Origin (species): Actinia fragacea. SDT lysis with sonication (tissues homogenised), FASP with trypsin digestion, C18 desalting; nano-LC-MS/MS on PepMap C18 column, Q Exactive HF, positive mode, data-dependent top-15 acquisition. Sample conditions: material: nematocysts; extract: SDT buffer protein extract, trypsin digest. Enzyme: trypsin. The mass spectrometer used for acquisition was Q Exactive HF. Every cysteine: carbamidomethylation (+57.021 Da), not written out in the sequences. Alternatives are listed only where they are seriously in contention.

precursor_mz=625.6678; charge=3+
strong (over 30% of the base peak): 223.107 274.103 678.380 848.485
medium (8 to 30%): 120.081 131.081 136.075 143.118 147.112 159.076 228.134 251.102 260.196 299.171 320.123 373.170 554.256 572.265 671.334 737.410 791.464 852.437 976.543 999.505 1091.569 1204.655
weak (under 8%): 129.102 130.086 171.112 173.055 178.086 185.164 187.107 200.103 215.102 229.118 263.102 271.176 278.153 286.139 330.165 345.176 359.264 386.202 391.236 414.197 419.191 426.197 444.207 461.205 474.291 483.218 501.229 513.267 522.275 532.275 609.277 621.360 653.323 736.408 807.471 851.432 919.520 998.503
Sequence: SADVAGAVIDGAGLGFDVLK, confident, 99%
Mods: none; Chemical formula: C83H135N21O28; Monoisotopic mass: 1873.9785 Da; Error: +1.6 ppm; Matched intensity: 63%; Backbone bonds with an ion: 18 of 19; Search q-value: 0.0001; Order not fixed by the main ion series: S1-A2
Ion assignments:
  147.11 y1
  260.20 y2
  359.26 y3
  474.29 y4
  621.36 y5
  678.38 y6
  791.46 y7
  848.49 y8
  919.52 y9
  976.54 y10
  1091.57 y11
  1204.66 y12
  159.08 b2
  274.10 b3
  373.17 b4
  444.21 b5
  501.23 b6
  572.27 b7
  671.33 b8
  129.10 y1-H2O
  130.09 y1-NH3
  426.20 b5-H2O
  483.22 b6-H2O
  554.26 b7-H2O
  653.32 b8-H2O
  131.08 a2
  345.18 a4
  143.12 internal VA-CO
  171.11 internal VA
  173.06 internal DG
  187.11 internal DV-CO
  200.10 internal AGA
  215.10 internal DV
  228.13 internal VAG
  229.12 internal ID
  263.10 internal FD
  286.14 internal ADV
  299.17 internal VAGA
  320.12 internal GFD
  419.19 internal GFDV
  120.08 immonium F
Likely also present: SYFDTIMIMK, 2+, precursor 624.80. Ions: b2 251.10, y2 278.15, y3 391.24, y4 522.28, y6 736.41, y7 851.43, y8 998.50